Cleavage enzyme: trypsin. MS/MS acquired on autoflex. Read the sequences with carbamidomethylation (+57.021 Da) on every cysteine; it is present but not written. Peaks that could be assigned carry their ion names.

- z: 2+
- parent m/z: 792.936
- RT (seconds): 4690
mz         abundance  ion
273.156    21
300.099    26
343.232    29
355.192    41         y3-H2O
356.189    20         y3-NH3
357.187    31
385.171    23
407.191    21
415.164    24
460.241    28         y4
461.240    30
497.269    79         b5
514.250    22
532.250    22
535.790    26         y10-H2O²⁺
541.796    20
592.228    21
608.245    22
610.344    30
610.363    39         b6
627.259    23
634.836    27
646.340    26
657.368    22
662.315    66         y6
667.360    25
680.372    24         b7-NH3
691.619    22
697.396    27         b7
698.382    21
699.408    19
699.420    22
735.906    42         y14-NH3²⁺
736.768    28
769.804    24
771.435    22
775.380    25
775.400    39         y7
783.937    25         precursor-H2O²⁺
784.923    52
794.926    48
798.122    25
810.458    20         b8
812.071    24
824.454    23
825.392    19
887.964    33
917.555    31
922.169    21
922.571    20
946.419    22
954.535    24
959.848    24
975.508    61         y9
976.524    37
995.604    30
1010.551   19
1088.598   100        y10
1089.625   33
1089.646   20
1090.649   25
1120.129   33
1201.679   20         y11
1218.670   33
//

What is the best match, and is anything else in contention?
PSAQLLSLLAMSPEK
ID confidence: very strong

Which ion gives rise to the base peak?
Assignment for m/z 1088.598: y10, i.e. the last 10 residues (LSLLAMSPEK), charge 1+.